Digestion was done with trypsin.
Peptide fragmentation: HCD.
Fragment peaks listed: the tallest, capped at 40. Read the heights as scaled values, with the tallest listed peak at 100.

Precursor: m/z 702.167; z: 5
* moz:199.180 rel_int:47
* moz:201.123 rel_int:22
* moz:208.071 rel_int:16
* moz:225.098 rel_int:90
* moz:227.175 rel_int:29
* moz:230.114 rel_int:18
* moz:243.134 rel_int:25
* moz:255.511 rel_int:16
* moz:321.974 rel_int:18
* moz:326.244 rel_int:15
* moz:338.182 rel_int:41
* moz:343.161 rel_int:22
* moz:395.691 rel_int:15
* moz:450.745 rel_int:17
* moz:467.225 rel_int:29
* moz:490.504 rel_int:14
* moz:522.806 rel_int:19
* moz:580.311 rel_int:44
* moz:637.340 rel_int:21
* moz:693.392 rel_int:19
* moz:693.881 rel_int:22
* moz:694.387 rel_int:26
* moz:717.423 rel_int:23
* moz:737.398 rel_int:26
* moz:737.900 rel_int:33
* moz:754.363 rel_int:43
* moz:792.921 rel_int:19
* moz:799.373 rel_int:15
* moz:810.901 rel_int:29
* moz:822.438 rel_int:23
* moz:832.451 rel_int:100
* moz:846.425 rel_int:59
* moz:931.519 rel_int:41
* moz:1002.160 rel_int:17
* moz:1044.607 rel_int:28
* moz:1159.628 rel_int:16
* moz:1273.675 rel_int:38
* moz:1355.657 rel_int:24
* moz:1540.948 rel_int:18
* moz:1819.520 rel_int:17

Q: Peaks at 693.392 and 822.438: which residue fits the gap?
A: Between the peaks lies a gap of 129.046, matching glutamate (E), for which the residue mass is 129.043.

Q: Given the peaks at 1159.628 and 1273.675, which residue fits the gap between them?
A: Peak-to-peak difference 114.047; matches asparagine (N), residue mass 114.043.

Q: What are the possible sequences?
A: SHIELLEAAYNHELAITQSINDLVDTALREK - firm, 99%

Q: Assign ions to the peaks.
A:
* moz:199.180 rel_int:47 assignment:LL-CO internal
* moz:201.123 rel_int:22 assignment:SI internal
* moz:208.071 rel_int:16 assignment:unknown
* moz:225.098 rel_int:90 assignment:b_2
* moz:227.175 rel_int:29 assignment:LL internal
* moz:230.114 rel_int:18 assignment:TQ internal
* moz:243.134 rel_int:25 assignment:IE internal
* moz:255.511 rel_int:16 assignment:unknown
* moz:321.974 rel_int:18 assignment:unknown
* moz:326.244 rel_int:15 assignment:unknown
* moz:338.182 rel_int:41 assignment:b_3
* moz:343.161 rel_int:22 assignment:IND internal
* moz:395.691 rel_int:15 assignment:unknown
* moz:450.745 rel_int:17 assignment:unknown
* moz:467.225 rel_int:29 assignment:b_4
* moz:490.504 rel_int:14 assignment:unknown
* moz:522.806 rel_int:19 assignment:y_9²⁺
* moz:580.311 rel_int:44 assignment:b_5
* moz:637.340 rel_int:21 assignment:y_11²⁺
* moz:693.392 rel_int:19 assignment:b_6
* moz:693.881 rel_int:22 assignment:y_12²⁺
* moz:694.387 rel_int:26 assignment:y_12²⁺+i
* moz:717.423 rel_int:23 assignment:y_6
* moz:737.398 rel_int:26 assignment:y_13²⁺
* moz:737.900 rel_int:33 assignment:y_13²⁺+i
* moz:754.363 rel_int:43 assignment:b_13²⁺
* moz:792.921 rel_int:19 assignment:y_14-NH3²⁺
* moz:799.373 rel_int:15 assignment:unknown
* moz:810.901 rel_int:29 assignment:b_14²⁺
* moz:822.438 rel_int:23 assignment:b_7
* moz:832.451 rel_int:100 assignment:y_7
* moz:846.425 rel_int:59 assignment:b_15²⁺
* moz:931.519 rel_int:41 assignment:y_8
* moz:1002.160 rel_int:17 assignment:unknown
* moz:1044.607 rel_int:28 assignment:y_9
* moz:1159.628 rel_int:16 assignment:y_10
* moz:1273.675 rel_int:38 assignment:y_11
* moz:1355.657 rel_int:24 assignment:unknown
* moz:1540.948 rel_int:18 assignment:unknown
* moz:1819.520 rel_int:17 assignment:unknown

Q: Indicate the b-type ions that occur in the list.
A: b2, b3, b4, b5, b6, b7, b13, b14 and b15.

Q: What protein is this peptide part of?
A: Ferritin (ftn, Q8KBP5), residues 82 to 112.

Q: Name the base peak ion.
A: m/z 832.451, ion y_7, the last 7 residues (DTALREK), charge 1+.

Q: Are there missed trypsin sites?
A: 1; cleavage was missed after R29.